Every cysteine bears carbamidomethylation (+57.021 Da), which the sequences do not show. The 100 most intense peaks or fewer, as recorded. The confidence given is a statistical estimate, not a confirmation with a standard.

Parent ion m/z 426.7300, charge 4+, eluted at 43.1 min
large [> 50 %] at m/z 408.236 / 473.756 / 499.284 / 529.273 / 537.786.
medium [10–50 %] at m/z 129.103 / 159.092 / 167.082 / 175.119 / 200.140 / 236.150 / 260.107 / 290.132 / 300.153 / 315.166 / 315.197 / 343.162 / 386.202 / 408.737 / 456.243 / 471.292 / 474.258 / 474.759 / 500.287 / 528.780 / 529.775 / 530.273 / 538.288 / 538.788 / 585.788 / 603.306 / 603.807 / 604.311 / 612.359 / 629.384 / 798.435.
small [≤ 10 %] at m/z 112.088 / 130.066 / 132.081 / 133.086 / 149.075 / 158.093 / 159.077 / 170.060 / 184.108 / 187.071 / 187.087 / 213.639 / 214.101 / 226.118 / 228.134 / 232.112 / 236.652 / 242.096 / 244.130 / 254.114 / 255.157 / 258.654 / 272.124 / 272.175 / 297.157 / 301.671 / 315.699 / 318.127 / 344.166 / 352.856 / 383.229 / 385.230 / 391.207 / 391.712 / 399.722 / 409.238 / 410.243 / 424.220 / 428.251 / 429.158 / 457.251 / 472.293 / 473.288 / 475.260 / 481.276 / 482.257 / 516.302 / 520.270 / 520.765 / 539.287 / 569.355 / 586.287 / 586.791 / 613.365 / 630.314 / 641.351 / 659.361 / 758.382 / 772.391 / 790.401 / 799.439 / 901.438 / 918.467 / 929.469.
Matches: {"AKDAIMQMWLNARR": "very likely"}
Modified residues: none
Precursor mass error: +8.8 ppm
Cleavages seen: 10 of 13
Taxon: Homo sapiens
Neutral mass: 1702.891 Da
Residues the ladder does not order: A1-K2, N11-R13
Identified fragments:
y1+	175.119
y4+	516.302
y4++	258.654
y5+	629.384
y5++	315.197
y6++	408.236
y7++	473.756
y8++	537.786
y9++	603.306
b2+	200.140
b3+	315.166
b4+	386.202
b5+	499.284
b7+	758.382
y1-NH3+	158.093
y3-NH3+	385.230
y5-NH3+	612.359
y6-NH3+	798.435
y6-NH3++	399.722
y7-NH3+	929.469
y8-NH3++	529.273
b3-H2O+	297.157
b5-H2O+	481.276
b5-NH3+	482.257
b10-H2O++	585.788
a5+	471.292
int DA-CO	159.077
int DA	187.071
int LN	228.134
int MQ-CO	232.112
int KD	244.130
int MQ	260.107
int MW-CO	290.132
int DAI	300.153
int MW	318.127
int KDAI	428.251
Imm-R-NH3	112.088
Imm-W	159.092
y5++ isotope	315.699
y6++ isotope	408.737
y6++ 2nd isotope	409.238
a5+ isotope	472.293
y7++ isotope	474.258
y7++ 2nd isotope	474.759
y7++ 3rd isotope	475.260
b5+ isotope	500.287
y8-NH3++ isotope	529.775
y8-NH3++ 2nd isotope	530.273
y8++ isotope	538.288
y8++ 2nd isotope	538.788
y8++ 3rd isotope	539.287
b10-H2O++ isotope	586.287
b10-H2O++ 2nd isotope	586.791
y9++ isotope	603.807
y9++ 2nd isotope	604.311
y5-NH3+ isotope	613.365
y6-NH3+ isotope	799.439

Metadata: The sample analysed here came from Homo sapiens. The peptides come from proteins digested with trypsin. Fragmented using HCD.